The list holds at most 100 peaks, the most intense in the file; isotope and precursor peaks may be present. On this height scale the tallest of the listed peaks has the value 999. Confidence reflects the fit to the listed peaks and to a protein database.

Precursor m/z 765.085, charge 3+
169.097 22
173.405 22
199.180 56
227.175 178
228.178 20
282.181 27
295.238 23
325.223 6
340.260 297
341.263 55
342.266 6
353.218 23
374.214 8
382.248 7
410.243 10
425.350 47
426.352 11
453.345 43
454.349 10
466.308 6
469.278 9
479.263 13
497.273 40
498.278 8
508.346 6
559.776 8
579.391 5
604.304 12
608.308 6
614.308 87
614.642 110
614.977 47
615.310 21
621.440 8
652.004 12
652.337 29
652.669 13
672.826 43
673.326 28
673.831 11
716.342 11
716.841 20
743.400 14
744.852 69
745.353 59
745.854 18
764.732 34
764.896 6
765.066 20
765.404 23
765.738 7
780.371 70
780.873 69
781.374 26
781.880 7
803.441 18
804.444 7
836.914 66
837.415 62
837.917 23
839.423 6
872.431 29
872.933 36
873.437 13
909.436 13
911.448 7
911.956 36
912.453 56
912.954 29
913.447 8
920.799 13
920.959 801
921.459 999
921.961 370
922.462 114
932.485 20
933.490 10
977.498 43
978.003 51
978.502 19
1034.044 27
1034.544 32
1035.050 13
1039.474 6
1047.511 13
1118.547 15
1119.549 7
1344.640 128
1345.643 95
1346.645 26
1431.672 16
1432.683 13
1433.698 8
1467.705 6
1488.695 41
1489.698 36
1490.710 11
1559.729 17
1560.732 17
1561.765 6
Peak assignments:
y19^2+ 13C	921.459
y19^2+	920.959
y19^2+ 13C2	921.961
b3	340.260
b2	227.175
y13	1344.640
y19^2+ 13C3	922.462
y13 13C	1345.643
y16^2+	780.371
y16^2+ 13C	780.873
y15^2+	744.852
y17^2+	836.914
y17^2+ 13C	837.415
y15^2+ 13C	745.353
y19-17^2+	912.453
a2	199.180
b3 13C	341.263
y20^2+ 13C	978.003
a4	425.350
y20^2+	977.498
y13^2+	672.826
b4	453.345
y15	1488.695
internal PALAGS	497.273
y19-18^2+	911.956
y18^2+ 13C	872.933
y15 13C	1489.698
y21^2+ 13C	1034.544
y19-17^2+ 13C	912.954
y18^2+	872.431
y13^2+ 13C	673.326
internal IPA	282.181
y21^2+	1034.044
y16^2+ 13C2	781.374
y13 13C2	1346.645
internal PALA	353.218
y17^2+ 13C2	837.917
internal PA	169.097
b2 13C	228.178
y9	932.485
y20^2+ 13C2	978.502
y8	803.441
y15^2+ 13C2	745.854
y16	1559.729
y16 13C	1560.732
y14	1431.672
y11	1118.547
y10	1047.511
y14 13C	1432.683
y21^2+ 13C2	1035.050
y18^2+ 13C2	873.437
y6	604.304
y20^3+	652.004
y15 13C2	1490.710
y13^2+ 13C2	673.831
a4 13C	426.352
y14^2+	716.342
b4 13C	454.349
internal PALAG	410.243
y9 13C	933.490
internal PALAGS 13C	498.278
y11^2+	559.776
b6	621.440
y4	374.214
y14 13C2	1433.698
y16^2+ 13C3	781.880
y8 13C	804.444
y11 13C	1119.549
b3 13C2	342.266
Best match: LLLIPALAGSPEADEAKTEAAGR 0.99
Monoisotopic mass: 2292.2325 Da
Cleavages seen: 15 of 22
Protein match: Short chain dehydrogenase (FEAC_14700, A0A0D8FX30)
Residues: 227-249

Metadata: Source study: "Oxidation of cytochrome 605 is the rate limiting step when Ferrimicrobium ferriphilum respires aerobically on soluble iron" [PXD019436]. The biological material was derived from Ferrimicrobium acidiphilum DSM 19497. The enzyme used for digestion was trypsin. Fragmentation: HCD; instrument: Orbitrap Fusion.